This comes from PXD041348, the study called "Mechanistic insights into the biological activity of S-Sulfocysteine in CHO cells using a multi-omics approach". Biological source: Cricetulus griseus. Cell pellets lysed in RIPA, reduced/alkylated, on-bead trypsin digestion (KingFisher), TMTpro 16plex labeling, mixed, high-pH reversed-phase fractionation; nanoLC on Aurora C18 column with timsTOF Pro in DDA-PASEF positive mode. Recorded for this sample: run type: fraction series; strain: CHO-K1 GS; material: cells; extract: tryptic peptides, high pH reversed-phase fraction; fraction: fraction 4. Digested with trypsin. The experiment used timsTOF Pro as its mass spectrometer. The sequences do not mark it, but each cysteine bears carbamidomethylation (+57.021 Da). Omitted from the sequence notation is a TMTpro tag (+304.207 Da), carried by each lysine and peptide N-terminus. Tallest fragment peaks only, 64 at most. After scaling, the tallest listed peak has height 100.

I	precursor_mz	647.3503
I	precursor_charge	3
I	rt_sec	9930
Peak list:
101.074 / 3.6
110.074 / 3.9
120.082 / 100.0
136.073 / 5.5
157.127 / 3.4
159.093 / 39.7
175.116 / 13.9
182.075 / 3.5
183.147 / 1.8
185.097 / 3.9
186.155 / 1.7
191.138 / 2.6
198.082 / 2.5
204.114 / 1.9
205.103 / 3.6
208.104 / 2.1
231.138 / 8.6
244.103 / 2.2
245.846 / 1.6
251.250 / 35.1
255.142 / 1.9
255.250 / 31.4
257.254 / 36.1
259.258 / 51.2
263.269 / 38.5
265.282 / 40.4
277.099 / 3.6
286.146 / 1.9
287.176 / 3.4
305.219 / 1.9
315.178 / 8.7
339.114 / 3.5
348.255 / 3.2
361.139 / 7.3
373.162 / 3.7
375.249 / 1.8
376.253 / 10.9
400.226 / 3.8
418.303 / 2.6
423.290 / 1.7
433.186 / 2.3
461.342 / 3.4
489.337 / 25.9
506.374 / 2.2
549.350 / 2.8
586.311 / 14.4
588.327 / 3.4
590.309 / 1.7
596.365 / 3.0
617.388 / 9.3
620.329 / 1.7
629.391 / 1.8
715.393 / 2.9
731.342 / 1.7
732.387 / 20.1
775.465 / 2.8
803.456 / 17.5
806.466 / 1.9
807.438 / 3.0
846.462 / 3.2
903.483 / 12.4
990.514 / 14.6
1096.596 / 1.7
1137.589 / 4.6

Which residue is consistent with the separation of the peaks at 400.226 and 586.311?
The spacing of 186.085 matches tryptophan (W), whose residue mass is 186.079.

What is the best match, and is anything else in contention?
#1 ALQDAFSGLFWQPR: 99%

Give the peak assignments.
120.082 is imm F | 159.093 is imm W | 175.116 is y1+ | 255.142 is y2-NH3+ | 348.255 is a1+ | 376.253 is b1+ | 400.226 is y3+ | 461.342 is a2+ | 489.337 is b2+ | 586.311 is y4+ | 617.388 is b3+ | 715.393 is b4-NH3+ | 775.465 is a5+ | 803.456 is b5+ | 846.462 is y6+ | 903.483 is y7+ | 990.514 is y8+ | 1137.589 is y9+

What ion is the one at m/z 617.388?
m/z 617.388 is assigned as b3+, that is, the first 3 residues (ALQ), charge 1+.

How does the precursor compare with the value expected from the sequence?
The mass error is +0.7 ppm, as the calculated m/z is 647.3498.